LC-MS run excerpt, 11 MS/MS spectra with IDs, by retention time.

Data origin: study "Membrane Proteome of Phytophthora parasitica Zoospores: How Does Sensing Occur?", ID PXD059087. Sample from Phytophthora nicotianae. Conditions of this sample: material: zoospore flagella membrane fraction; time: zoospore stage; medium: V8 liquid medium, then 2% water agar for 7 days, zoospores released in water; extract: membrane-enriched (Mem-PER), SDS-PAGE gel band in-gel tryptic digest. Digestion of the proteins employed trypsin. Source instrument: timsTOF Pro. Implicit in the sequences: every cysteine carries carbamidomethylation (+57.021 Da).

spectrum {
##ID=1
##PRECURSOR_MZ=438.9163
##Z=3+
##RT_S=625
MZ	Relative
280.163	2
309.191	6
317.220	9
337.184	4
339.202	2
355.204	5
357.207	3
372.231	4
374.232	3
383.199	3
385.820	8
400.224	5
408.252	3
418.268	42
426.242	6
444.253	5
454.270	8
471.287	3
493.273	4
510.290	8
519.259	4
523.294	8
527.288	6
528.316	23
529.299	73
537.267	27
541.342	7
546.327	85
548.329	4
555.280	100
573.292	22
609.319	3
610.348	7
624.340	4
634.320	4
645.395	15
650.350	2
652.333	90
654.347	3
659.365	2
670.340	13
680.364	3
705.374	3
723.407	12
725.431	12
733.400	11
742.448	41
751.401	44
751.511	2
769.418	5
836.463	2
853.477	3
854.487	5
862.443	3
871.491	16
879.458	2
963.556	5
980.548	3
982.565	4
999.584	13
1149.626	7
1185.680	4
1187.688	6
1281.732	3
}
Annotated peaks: 317.22 = y(3), 418.27 = y(4), 546.33 = y(5), 645.40 = y(6), 742.45 = y(7), 871.49 = y(8), 999.58 = y(9), 1185.68 = y(11), 444.25 = b(4), 573.29 = b(5), 670.34 = b(6), 769.42 = b(7), 528.32 = y(5)-H2O, 529.30 = y(5)-NH3, 725.43 = y(7)-NH3, 853.48 = y(8)-H2O, 982.57 = y(9)-NH3, 426.24 = b(4)-H2O, 555.28 = b(5)-H2O, 652.33 = b(6)-H2O, 751.40 = b(7)-H2O, 879.46 = b(8)-H2O, 454.27 = internal-VKEP
Rank 1: ESVKEPVQTGLK, probability 99%

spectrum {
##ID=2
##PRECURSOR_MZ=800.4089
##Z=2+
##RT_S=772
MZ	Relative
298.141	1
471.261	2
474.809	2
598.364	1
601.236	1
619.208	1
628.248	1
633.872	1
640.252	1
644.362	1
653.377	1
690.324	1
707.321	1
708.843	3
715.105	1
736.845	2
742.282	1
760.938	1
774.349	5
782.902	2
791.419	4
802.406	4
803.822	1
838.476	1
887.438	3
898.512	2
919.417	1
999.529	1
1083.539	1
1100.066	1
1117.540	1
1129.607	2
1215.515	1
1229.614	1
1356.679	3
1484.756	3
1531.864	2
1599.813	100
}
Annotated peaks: 774.35 = y(7), 887.44 = y(8), 1484.76 = y(13), 471.26 = b(4), 1599.81 = precursor
Rank 1: DQKVEIIANDQGNR, probability 90%

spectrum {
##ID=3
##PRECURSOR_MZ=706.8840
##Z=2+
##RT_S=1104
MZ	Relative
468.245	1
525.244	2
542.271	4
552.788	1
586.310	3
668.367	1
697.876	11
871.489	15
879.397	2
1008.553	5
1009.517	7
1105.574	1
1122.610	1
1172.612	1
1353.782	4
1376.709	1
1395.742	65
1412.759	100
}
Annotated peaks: 871.49 = y(8), 1008.55 = y(9), 586.31 = y(10)++, 542.27 = b(4), 1009.52 = b(8), 1122.61 = b(9), 525.24 = b(4)-NH3, 879.40 = b(7)-NH3, 1105.57 = b(9)-NH3, 552.79 = b(9)-H2O++, 697.88 = precursor-H2O++, 1412.76 = precursor, 468.25 = internal-PEQI, 668.37 = internal-PEQIIS
Rank 1: QLYHPEQIISGK, probability 90%

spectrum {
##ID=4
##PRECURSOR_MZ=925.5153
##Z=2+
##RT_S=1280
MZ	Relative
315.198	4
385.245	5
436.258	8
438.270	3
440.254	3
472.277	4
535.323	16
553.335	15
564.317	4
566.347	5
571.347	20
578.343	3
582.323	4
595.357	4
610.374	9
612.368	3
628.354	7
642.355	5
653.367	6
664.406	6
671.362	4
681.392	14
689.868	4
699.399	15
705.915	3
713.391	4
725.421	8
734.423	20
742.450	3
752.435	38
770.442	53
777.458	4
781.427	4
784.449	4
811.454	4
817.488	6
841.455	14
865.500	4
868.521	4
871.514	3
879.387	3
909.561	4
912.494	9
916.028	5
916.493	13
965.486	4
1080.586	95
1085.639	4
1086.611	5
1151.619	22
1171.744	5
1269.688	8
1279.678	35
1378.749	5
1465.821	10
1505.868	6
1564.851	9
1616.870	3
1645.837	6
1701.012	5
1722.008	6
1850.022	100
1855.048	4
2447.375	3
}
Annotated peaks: 315.20 = y(3), 642.36 = y(8), 713.39 = y(9), 841.46 = y(11), 912.49 = y(12), 1080.59 = y(14), 1151.62 = y(15), 1378.75 = y(18), 689.87 = y(18)++, 1564.85 = y(20), 385.25 = b(4), 472.28 = b(5), 571.35 = b(6), 628.35 = b(7), 699.40 = b(8), 770.44 = b(9), 1279.68 = b(16), 440.25 = y(5)-NH3, 553.34 = b(6)-H2O, 681.39 = b(8)-H2O, 752.44 = b(9)-H2O, 742.45 = a(9), 916.49 = precursor-H2O++, 1850.02 = precursor
Rank 1: LATVSVGAAPAAGAAAGGAAPAK, probability 99%

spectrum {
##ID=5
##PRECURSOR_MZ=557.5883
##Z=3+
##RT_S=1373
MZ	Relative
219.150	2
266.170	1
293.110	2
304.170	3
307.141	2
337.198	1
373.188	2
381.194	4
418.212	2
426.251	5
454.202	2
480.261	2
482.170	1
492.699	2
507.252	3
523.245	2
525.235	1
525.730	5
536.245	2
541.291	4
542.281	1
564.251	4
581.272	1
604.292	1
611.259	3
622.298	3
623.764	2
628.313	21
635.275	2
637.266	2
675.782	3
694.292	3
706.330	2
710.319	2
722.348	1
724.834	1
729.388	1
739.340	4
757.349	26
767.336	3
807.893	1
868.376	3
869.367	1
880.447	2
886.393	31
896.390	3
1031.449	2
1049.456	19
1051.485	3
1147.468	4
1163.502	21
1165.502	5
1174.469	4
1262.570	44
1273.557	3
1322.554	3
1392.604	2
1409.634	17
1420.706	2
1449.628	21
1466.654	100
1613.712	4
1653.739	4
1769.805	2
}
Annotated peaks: 426.25 = y(4), 628.31 = y(6), 757.35 = y(7), 886.39 = y(8), 1049.46 = y(9), 525.24 = y(9)++, 1163.50 = y(10), 1262.57 = y(11), 1409.63 = y(12), 1466.65 = y(13), 1613.71 = y(14), 622.30 = b(6), 337.20 = y(3)-H2O, 739.34 = y(7)-H2O, 868.38 = y(8)-H2O, 869.37 = y(8)-NH3, 1031.45 = y(9)-H2O, 1392.60 = y(12)-NH3, 1449.63 = y(13)-NH3, 724.83 = y(13)-H2O++, 604.29 = b(6)-H2O, 896.39 = b(8)-H2O, 418.21 = internal-GFVN
Rank 1: GFGFVNYEESDAAHK, probability 99%

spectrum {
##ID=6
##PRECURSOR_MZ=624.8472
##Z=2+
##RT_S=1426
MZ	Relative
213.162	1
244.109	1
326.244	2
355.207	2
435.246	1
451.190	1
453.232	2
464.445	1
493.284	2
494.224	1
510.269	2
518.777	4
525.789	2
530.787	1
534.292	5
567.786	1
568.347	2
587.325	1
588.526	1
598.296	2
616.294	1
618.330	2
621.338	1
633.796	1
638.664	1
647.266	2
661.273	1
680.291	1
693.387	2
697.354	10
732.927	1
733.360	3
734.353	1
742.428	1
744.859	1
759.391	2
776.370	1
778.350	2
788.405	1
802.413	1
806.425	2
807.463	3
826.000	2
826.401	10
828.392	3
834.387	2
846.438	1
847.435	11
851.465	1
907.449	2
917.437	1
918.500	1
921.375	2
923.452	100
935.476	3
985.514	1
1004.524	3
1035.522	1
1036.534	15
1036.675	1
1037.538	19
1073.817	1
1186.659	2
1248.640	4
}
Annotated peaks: 534.29 = y(6), 697.35 = y(7), 826.40 = y(8), 923.45 = y(9), 1036.53 = y(10), 518.78 = y(10)++, 213.16 = b(2), 326.24 = b(3), 453.23 = y(9)-H2O++, 510.27 = y(10)-NH3++, 985.51 = b(10)-H2O, 1037.54 = y(10) iso1
Rank 1: VLLPEYGGSSVK, probability 90%

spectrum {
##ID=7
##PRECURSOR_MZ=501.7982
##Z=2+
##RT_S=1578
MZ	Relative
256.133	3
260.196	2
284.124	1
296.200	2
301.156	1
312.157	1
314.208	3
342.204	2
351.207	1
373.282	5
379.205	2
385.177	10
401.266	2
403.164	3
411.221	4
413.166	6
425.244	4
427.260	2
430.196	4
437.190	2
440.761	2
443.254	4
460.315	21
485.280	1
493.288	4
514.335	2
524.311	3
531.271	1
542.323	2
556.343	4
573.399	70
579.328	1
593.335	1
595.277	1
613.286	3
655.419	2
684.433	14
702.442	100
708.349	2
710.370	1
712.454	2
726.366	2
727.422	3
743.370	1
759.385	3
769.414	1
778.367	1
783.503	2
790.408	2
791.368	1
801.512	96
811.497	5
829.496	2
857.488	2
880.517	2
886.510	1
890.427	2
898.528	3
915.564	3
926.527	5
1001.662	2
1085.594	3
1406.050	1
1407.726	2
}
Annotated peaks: 260.20 = y(2), 373.28 = y(3), 460.32 = y(4), 573.40 = y(5), 702.44 = y(6), 801.51 = y(7), 915.56 = y(8), 301.16 = b(3), 430.20 = b(4), 684.43 = y(6)-H2O, 783.50 = y(7)-H2O, 898.53 = y(8)-NH3, 284.12 = b(3)-NH3, 413.17 = b(4)-NH3, 613.29 = b(6)-NH3, 726.37 = b(7)-NH3, 493.29 = precursor-NH3++, 296.20 = internal-ISL-H2O, 314.21 = internal-ISL, 342.20 = internal-VEI, 443.25 = internal-EISL
Rank 1: SNVEISLLK, probability 99%

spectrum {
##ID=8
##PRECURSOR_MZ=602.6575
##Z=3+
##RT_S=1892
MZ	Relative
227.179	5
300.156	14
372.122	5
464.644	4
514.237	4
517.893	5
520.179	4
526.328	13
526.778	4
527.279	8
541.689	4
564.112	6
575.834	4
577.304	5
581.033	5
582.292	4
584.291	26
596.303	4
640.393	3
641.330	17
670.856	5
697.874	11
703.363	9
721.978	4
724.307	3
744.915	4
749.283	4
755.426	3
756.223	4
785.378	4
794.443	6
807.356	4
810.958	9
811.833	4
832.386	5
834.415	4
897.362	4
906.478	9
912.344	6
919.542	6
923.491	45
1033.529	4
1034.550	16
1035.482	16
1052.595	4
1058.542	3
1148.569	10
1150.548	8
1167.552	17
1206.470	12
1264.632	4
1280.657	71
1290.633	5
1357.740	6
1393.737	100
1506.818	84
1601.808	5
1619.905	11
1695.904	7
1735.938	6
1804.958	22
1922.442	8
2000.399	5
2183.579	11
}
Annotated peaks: 923.49 = y(8), 526.78 = y(9)++, 1167.55 = y(10), 584.29 = y(10)++, 1280.66 = y(11), 1393.74 = y(12), 1506.82 = y(13), 1619.91 = y(14), 300.16 = b(3), 526.33 = b(5), 906.48 = y(8)-NH3, 1150.55 = y(10)-NH3, 744.92 = y(13)-H2O++
Rank 1: ADILLLDEPTNHLDVK, probability 90%

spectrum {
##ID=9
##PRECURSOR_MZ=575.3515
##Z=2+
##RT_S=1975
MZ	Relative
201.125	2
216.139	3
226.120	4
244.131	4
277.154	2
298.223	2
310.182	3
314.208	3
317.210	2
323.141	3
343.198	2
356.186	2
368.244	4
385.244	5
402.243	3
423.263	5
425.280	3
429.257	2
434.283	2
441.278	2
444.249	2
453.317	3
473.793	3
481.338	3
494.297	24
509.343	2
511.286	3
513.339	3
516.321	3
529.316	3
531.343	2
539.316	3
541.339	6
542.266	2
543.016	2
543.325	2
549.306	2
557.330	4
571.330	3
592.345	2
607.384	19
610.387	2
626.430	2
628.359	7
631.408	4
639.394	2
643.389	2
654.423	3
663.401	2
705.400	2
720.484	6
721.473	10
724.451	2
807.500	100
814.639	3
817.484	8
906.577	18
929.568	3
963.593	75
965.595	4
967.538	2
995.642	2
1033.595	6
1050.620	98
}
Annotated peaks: 310.18 = y(2), 423.26 = y(3), 494.30 = y(4), 607.38 = y(5), 807.50 = y(7), 906.58 = y(8), 963.59 = y(9), 1050.62 = y(10), 244.13 = b(3), 343.20 = b(4), 543.33 = b(6), 473.79 = y(9)-NH3++, 1033.60 = y(10)-NH3, 226.12 = b(3)-H2O, 216.14 = a(3), 201.13 = internal-SL, 277.15 = internal-LY, 314.21 = internal-SLL, 385.24 = internal-SLLA
Rank 1: VSGVSLLALYK, probability 99%

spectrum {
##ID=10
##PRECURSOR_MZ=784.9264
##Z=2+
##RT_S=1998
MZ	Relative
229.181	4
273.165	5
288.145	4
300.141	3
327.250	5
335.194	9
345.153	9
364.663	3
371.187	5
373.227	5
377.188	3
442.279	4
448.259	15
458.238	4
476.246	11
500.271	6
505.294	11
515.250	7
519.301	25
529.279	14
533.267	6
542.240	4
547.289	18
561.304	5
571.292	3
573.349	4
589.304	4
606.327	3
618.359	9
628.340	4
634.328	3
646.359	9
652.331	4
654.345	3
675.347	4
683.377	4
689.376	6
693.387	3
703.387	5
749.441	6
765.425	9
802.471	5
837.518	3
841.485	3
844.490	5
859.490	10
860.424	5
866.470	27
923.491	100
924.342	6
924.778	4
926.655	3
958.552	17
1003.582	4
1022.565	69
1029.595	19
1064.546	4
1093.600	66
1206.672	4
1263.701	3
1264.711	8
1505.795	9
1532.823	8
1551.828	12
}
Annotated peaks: 335.19 = y(3), 505.29 = y(5), 652.33 = y(6), 765.43 = y(7), 866.47 = y(8), 923.49 = y(9), 1022.57 = y(10), 1093.60 = y(11), 1206.67 = y(12), 1263.70 = y(13), 476.25 = b(5), 547.29 = b(6), 646.36 = b(7), 703.39 = b(8), 1064.55 = b(11), 634.33 = y(6)-H2O, 802.47 = y(8)-CH4SO, 859.49 = y(9)-CH4SO, 1029.60 = y(11)-CH4SO, 345.15 = b(4)-H2O, 458.24 = b(5)-H2O, 529.28 = b(6)-H2O, 628.34 = b(7)-H2O, 448.26 = a(5)
Rank 1: GFTGIAVGTLM(+15.99)GLSTK, probability 99%

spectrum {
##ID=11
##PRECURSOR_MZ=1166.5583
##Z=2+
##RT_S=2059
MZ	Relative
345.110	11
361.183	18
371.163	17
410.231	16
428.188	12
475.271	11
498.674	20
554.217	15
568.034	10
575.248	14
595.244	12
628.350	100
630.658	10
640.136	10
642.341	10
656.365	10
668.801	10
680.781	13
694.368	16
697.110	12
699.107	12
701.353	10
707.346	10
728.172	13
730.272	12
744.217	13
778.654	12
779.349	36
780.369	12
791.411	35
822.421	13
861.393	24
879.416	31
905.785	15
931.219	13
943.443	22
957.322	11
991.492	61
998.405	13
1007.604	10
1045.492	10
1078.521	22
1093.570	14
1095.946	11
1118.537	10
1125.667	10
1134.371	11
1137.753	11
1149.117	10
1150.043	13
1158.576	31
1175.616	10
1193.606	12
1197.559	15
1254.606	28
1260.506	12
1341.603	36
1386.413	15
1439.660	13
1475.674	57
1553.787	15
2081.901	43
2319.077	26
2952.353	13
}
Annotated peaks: 361.18 = y(3), 628.35 = y(6), 791.41 = y(7), 1197.56 = y(11), 1341.60 = y(13), 1553.79 = y(15), 779.35 = b(6), 991.49 = b(8), 1078.52 = b(9), 861.39 = b(7)-NH3, 1118.54 = b(10)-NH3
Rank 1: DLYCNIVLSGGTTM(+15.99)YPGIGER, probability 90%